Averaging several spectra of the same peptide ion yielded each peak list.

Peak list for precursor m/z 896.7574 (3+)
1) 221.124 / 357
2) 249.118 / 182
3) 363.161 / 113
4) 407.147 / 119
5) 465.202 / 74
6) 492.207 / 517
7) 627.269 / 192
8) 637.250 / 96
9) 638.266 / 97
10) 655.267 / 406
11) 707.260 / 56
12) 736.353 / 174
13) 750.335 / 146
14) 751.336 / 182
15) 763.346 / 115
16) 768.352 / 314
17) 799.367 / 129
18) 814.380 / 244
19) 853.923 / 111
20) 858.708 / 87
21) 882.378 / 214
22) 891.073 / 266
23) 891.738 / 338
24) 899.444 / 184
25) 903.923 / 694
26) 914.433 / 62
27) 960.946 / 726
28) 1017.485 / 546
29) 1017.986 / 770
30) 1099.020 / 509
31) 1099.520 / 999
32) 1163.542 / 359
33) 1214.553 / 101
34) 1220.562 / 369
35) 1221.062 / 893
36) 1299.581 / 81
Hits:
1. TFNEYLNPLASSHFTTEGEVEFR - strong, 90%
Modifications: none
Elemental formula: C121H174N30O40
Calculated monoisotopic mass: 2687.2504 Da
Cleavages seen: 9 of 22
Fragment assignments:
ion	m/z
a2	221.124
b2	249.118
b3	363.161
internal-NEY	407.147
b4	492.207
a5	627.269
b5-H2O	637.250
b5	655.267
y6	736.353
b6-H2O	750.335
y13^2	763.346
b6	768.352
b7	882.378
prec-NH3^3	891.073
y16^2	903.923
y17^2	960.946
y18^2	1017.485
y18^2+i	1017.986
y19^2	1099.020
y19^2+i	1099.520
b10	1163.542
y10	1214.553
y21^2	1220.562
y21^2+i	1221.062

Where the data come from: Sample: Zea mays. Precursors were fragmented using CID.